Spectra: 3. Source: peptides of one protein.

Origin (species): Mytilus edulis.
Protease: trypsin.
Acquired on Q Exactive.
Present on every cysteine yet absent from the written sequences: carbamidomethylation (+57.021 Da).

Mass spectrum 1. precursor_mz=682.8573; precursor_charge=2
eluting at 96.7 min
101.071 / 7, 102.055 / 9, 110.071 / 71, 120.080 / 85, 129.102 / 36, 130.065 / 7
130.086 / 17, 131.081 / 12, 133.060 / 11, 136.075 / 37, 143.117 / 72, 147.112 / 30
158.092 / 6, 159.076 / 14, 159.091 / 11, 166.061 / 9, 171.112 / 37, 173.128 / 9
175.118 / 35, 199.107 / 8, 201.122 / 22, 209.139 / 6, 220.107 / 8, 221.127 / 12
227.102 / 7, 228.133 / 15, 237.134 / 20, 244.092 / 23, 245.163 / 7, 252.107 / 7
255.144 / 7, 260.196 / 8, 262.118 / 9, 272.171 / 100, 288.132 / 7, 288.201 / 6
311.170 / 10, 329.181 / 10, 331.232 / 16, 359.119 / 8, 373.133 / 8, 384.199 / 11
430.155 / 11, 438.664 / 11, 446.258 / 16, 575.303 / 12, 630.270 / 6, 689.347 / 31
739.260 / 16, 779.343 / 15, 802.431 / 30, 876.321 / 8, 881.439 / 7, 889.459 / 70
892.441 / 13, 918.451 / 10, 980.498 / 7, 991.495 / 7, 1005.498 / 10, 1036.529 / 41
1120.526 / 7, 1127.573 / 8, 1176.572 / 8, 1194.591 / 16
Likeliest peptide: GLGTFSLNEDALK
ID confidence: 0.99
Annotation:
101.071 / 7 ?, 102.055 / 9 imm(E), 110.071 / 71 ?, 120.080 / 85 imm(F), 129.102 / 36 y1-H2O+, 130.065 / 7 ?
130.086 / 17 y1-NH3+, 131.081 / 12 int(GT-CO), 133.060 / 11 ?, 136.075 / 37 ?, 143.117 / 72 a2+, 147.112 / 30 y1+
158.092 / 6 ?, 159.076 / 14 int(GT), 159.091 / 11 ?, 166.061 / 9 ?, 171.112 / 37 b2+, 173.128 / 9 int(SL-CO)
175.118 / 35 ?, 199.107 / 8 ?, 201.122 / 22 int(SL), 209.139 / 6 ?, 220.107 / 8 ?, 221.127 / 12 ?
227.102 / 7 ?, 228.133 / 15 b3+, 237.134 / 20 ?, 244.092 / 23 int(NE), 245.163 / 7 ?, 252.107 / 7 ?
255.144 / 7 ?, 260.196 / 8 y2+, 262.118 / 9 ?, 272.171 / 100 ?, 288.132 / 7 ?, 288.201 / 6 ?
311.170 / 10 b4-H2O+, 329.181 / 10 b4+, 331.232 / 16 y3+, 359.119 / 8 int(NED), 373.133 / 8 ?, 384.199 / 11 ?
430.155 / 11 int(NEDA), 438.664 / 11 ?, 446.258 / 16 y4+, 575.303 / 12 y5+, 630.270 / 6 ?, 689.347 / 31 y6+
739.260 / 16 ?, 779.343 / 15 ?, 802.431 / 30 y7+, 876.321 / 8 ?, 881.439 / 7 ?, 889.459 / 70 y8+
892.441 / 13 ?, 918.451 / 10 ?, 980.498 / 7 ?, 991.495 / 7 ?, 1005.498 / 10 ?, 1036.529 / 41 y9+
1120.526 / 7 ?, 1127.573 / 8 ?, 1176.572 / 8 ?, 1194.591 / 16 y11+

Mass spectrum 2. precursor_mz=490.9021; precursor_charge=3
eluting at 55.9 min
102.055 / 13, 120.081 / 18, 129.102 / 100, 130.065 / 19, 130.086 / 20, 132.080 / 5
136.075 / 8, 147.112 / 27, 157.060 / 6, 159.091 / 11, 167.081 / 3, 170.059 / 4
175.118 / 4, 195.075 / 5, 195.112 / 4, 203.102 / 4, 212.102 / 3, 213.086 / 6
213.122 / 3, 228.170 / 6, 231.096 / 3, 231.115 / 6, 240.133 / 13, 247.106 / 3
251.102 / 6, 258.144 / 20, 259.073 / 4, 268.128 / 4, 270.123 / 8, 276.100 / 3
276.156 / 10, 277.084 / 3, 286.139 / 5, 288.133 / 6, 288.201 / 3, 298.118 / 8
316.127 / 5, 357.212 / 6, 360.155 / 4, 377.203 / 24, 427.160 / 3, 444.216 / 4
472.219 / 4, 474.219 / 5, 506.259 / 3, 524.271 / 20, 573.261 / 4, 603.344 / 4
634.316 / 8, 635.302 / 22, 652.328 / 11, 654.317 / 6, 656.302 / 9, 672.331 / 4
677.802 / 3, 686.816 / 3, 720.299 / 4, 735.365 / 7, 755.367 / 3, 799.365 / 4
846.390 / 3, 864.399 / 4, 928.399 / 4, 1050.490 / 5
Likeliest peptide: VKEWEM(ox)QFTEK
ID confidence: 0.99
Annotation:
102.055 / 13 imm(E), 120.081 / 18 imm(F), 129.102 / 100 y1-H2O+, 130.065 / 19 ?, 130.086 / 20 y1-NH3+, 132.080 / 5 ?
136.075 / 8 ?, 147.112 / 27 y1+, 157.060 / 6 ?, 159.091 / 11 imm(W), 167.081 / 3 ?, 170.059 / 4 ?
175.118 / 4 ?, 195.075 / 5 ?, 195.112 / 4 ?, 203.102 / 4 int(TE-CO), 212.102 / 3 ?, 213.086 / 6 int(TE-H2O)
213.122 / 3 ?, 228.170 / 6 b2+, 231.096 / 3 int(TE), 231.115 / 6 ?, 240.133 / 13 ?, 247.106 / 3 ?
251.102 / 6 ?, 258.144 / 20 y2-H2O+, 259.073 / 4 int(EM(ox)-H2O), 268.128 / 4 ?, 270.123 / 8 ?, 276.100 / 3 int(M(ox)Q)
276.156 / 10 y2+, 277.084 / 3 int(EM(ox)), 286.139 / 5 ?, 288.133 / 6 int(EW-CO), 288.201 / 3 ?, 298.118 / 8 int(EW-H2O)
316.127 / 5 int(EW), 357.212 / 6 b3+, 360.155 / 4 ?, 377.203 / 24 y3+, 427.160 / 3 ?, 444.216 / 4 ?
472.219 / 4 ?, 474.219 / 5 b7++, 506.259 / 3 y4-H2O+, 524.271 / 20 y4+, 573.261 / 4 ?, 603.344 / 4 ?
634.316 / 8 y5-H2O+, 635.302 / 22 y5-NH3+, 652.328 / 11 y5+, 654.317 / 6 b5-H2O+, 656.302 / 9 ?, 672.331 / 4 b5+
677.802 / 3 y10-NH3++, 686.816 / 3 ?, 720.299 / 4 ?, 735.365 / 7 y6-CH4SO+, 755.367 / 3 b6-CH4SO+, 799.365 / 4 y6+
846.390 / 3 ?, 864.399 / 4 ?, 928.399 / 4 y7+, 1050.490 / 5 y8-CH4SO+

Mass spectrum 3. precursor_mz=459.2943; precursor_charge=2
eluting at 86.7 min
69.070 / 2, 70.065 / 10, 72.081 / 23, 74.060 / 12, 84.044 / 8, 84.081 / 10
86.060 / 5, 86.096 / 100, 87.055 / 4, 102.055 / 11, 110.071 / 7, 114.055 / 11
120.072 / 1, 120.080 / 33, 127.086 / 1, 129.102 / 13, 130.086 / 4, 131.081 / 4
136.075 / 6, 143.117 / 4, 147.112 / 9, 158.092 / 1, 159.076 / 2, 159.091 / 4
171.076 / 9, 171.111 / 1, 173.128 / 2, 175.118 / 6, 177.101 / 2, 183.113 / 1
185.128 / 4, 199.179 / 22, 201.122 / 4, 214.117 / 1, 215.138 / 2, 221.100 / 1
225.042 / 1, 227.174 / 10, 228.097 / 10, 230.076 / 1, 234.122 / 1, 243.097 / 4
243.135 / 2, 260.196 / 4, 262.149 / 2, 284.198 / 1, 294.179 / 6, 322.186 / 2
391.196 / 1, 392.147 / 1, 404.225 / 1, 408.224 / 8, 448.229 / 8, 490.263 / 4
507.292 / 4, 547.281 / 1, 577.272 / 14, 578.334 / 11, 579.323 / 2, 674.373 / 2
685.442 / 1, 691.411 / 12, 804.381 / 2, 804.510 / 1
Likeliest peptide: ILIAVNFK
ID confidence: 0.99
Annotation:
69.070 / 2 ?, 70.065 / 10 ?, 72.081 / 23 imm(V), 74.060 / 12 ?, 84.044 / 8 ?, 84.081 / 10 imm(K-NH3)
86.060 / 5 ?, 86.096 / 100 imm(L/I), 87.055 / 4 imm(N), 102.055 / 11 ?, 110.071 / 7 ?, 114.055 / 11 ?
120.072 / 1 ?, 120.080 / 33 imm(F), 127.086 / 1 ?, 129.102 / 13 y1-H2O+, 130.086 / 4 y1-NH3+, 131.081 / 4 ?
136.075 / 6 ?, 143.117 / 4 int(AV-CO), 147.112 / 9 y1+, 158.092 / 1 ?, 159.076 / 2 ?, 159.091 / 4 ?
171.076 / 9 ?, 171.111 / 1 int(AV), 173.128 / 2 ?, 175.118 / 6 ?, 177.101 / 2 ?, 183.113 / 1 ?
185.128 / 4 int(IA), 199.179 / 22 a2+, 201.122 / 4 ?, 214.117 / 1 int(VN), 215.138 / 2 ?, 221.100 / 1 ?
225.042 / 1 ?, 227.174 / 10 b2+, 228.097 / 10 ?, 230.076 / 1 ?, 234.122 / 1 ?, 243.097 / 4 ?
243.135 / 2 ?, 260.196 / 4 ?, 262.149 / 2 ?, 284.198 / 1 int(IAV), 294.179 / 6 y2+, 322.186 / 2 ?
391.196 / 1 y3-NH3+, 392.147 / 1 ?, 404.225 / 1 ?, 408.224 / 8 y3+, 448.229 / 8 ?, 490.263 / 4 y4-NH3+
507.292 / 4 y4+, 547.281 / 1 ?, 577.272 / 14 ?, 578.334 / 11 y5+, 579.323 / 2 ?, 674.373 / 2 ?
685.442 / 1 ?, 691.411 / 12 y6+, 804.381 / 2 ?, 804.510 / 1 y7+

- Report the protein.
  PGRMC1_2 (MEDL_12809, A0A8S3QME0).

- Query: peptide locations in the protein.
  ILIAVNFK (83-90), GLGTFSLNEDALK (118-130), VKEWEMQFTEK (147-157).

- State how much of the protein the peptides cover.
  The protein has 193 residues and they cover 32 of them (17%).